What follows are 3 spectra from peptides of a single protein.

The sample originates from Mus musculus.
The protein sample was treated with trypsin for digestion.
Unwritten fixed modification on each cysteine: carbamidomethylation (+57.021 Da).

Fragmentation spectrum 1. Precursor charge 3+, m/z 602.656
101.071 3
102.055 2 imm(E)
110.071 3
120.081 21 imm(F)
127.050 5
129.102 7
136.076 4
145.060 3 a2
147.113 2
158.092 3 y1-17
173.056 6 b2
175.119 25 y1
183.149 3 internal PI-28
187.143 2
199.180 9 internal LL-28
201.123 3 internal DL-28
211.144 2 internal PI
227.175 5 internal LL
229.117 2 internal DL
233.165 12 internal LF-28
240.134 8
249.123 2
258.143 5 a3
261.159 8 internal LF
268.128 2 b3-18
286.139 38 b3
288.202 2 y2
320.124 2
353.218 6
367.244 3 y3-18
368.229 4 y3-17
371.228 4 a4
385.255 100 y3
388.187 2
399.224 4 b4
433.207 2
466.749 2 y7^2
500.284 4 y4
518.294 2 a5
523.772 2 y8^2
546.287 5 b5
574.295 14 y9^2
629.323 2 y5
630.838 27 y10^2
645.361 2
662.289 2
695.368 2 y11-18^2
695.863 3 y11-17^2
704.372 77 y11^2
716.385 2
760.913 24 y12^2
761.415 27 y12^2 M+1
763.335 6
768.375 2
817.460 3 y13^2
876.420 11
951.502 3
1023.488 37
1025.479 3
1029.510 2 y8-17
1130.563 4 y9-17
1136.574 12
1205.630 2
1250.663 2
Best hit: GDLLFLTNFREDPIR
Match probability: 0.99
Next best: none close

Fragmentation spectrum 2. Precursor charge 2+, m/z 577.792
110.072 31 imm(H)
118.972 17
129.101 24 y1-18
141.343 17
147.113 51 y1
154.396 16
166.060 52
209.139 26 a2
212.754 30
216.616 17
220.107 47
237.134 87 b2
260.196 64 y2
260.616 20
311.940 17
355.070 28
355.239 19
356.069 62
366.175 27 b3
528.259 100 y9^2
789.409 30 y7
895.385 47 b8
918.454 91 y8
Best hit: VHEKDNGDIK
Match probability: 0.99
Next best: none close

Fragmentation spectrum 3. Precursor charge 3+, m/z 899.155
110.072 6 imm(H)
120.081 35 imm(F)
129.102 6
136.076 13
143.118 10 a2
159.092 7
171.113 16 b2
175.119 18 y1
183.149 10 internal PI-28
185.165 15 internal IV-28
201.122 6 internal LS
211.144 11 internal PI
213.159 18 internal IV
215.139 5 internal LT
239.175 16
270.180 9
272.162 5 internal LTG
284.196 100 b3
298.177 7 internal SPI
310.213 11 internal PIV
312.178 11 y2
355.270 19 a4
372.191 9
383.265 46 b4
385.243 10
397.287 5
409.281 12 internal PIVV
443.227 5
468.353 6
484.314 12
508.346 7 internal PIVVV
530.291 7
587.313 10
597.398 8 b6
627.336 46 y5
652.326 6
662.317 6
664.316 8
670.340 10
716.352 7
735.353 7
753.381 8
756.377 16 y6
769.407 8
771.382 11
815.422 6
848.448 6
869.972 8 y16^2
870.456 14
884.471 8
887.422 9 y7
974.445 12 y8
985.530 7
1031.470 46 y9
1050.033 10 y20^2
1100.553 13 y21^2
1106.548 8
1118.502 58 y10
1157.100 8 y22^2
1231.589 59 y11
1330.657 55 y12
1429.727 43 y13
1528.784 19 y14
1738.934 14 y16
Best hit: GLIVLTGSESPIVVVLSGSMEPAFHR
Match probability: 0.99
Next best: none close

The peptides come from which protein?
Signal peptidase complex catalytic subunit SEC11C (Sec11c, Q9D8V7).

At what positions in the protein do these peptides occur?
GLIVLTGSESPIVVVLSGSMEPAFHR (50-75), GDLLFLTNFREDPIR (76-90), VHEKDNGDIK (113-122).

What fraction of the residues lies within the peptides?
51 of 192 residues (27%).